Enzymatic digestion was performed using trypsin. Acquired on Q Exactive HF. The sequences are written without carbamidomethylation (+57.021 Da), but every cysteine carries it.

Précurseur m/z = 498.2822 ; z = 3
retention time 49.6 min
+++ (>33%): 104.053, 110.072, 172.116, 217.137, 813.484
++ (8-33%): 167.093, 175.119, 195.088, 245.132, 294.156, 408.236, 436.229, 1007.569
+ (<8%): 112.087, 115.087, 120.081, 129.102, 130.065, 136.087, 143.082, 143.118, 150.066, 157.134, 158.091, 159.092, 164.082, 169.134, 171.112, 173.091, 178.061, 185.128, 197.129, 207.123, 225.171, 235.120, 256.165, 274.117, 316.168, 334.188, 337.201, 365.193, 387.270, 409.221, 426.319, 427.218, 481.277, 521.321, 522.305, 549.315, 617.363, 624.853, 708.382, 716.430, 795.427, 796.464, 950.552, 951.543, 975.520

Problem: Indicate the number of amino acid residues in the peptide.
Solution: Length: 14 residues.

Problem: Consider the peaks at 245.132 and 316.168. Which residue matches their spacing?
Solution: The distance between the peaks is 71.036, which fits the residue mass of alanine (A), 71.037.

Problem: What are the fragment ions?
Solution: 104.053: immonium M, 110.072: immonium H, 112.087: immonium R-NH3, 115.087: int AA-CO, 143.082: int AA, 143.118: int AV-CO, 157.134: int LA-CO, 158.091: y1-NH3+, 167.093: int GH-CO, 169.134: int PV-CO, 171.112: int AV, 175.119: y1+, 185.128: int LA, 195.088: int GH, 197.129: int PV, 207.123: int HP-CO, 217.137: a2+, 235.120: int HP, 245.132: b2+, 256.165: int LAA, 294.156: int VGH, 316.168: b3+, 334.188: int HPV, 365.193: int AVGH, 387.270: y3+, 427.218: int PVTE, 617.363: y5+, 624.853: y12++, 716.430: y6+, 796.464: y7-NH3+, 813.484: y7+, 950.552: y8+, 1007.569: y9+

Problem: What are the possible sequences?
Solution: MLAAVGHPVTELVR
Estimated confidence: 0.99